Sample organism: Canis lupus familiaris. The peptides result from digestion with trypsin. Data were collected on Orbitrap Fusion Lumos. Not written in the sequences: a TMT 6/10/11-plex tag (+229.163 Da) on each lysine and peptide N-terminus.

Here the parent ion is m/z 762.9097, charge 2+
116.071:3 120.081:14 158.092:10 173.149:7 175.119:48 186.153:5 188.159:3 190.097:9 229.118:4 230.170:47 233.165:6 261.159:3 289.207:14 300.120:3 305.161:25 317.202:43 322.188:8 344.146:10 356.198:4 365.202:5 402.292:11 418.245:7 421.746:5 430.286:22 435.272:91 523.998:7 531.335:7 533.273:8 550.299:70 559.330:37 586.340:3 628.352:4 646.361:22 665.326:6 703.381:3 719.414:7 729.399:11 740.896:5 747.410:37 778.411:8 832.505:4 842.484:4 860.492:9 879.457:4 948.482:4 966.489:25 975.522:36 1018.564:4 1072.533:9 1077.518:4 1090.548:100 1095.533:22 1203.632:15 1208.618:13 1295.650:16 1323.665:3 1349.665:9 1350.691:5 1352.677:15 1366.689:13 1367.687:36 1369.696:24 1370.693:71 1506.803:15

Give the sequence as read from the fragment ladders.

The precursor at m/z 762.9097 with charge 2+ has a neutral mass of 1523.805 Da.

y series, C-terminal end first, starting from the mass of water plus a proton (19.018):
y1 175.119: +156.101 = R
y2 322.188: +147.069 = F
y3 435.272: +113.084 = L/I
y4 550.299: +115.027 = D
y5 665.326: +115.027 = D
y6 778.411: +113.085 = L/I
y7 879.457: +101.046 = T
y8 966.489: +87.032 = S
y9 1095.533: +129.044 = E
y10 1208.618: +113.085 = L/I
Delta mass, final y ion to intact peptide (MH+): 316.19 = S with the terminal +229.16

b fragments, read from the N-terminus, starting with one proton (1.007):
b1 317.202: +316.195 = S with the terminal +229.16
b2 430.286: +113.084 = L/I
b3 559.330: +129.044 = E
b4 646.361: +87.031 = S
b5 747.410: +101.049 = T
b6 860.492: +113.082 = L/I
b7 975.522: +115.030 = D
b8 1090.548: +115.026 = D
b9 1203.632: +113.084 = L/I
b10 1350.691: +147.059 = F
Spacing between the final b ion and MH+ minus water: 156.11 = R

Peptide matched to the spectrum: SIESTLDDLFR, computed mass 1523.803 Da. The mass differences alone cannot distinguish L from I.

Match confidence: high
Annotation:
175.119,y1 +R
322.188,y2 +F
435.272,y3 +L
550.299,y4 +D
665.326,y5 +D
778.411,y6 +L
879.457,y7 +T
966.489,y8 +S
1095.533,y9 +E
1208.618,y10 +I
317.202,b1 +S
430.286,b2 +I
559.330,b3 +E
646.361,b4 +S
747.410,b5 +T
860.492,b6 +L
975.522,b7 +D
1090.548,b8 +D
1203.632,b9 +L
1350.691,b10 +F
158.092,y1-NH3
305.161,y2-NH3
418.245,y3-NH3
533.273,y4-NH3
948.482,y8-H2O
1077.518,y9-H2O
628.352,b4-H2O
729.399,b5-H2O
842.484,b6-H2O
1072.533,b8-H2O
289.207,a1
402.292,a2
531.335,a3
719.414,a5
229.118,int LD
233.165,int LF-CO
261.159,int LF
344.146,int LDD
120.081,imm(F)
230.170,tag ion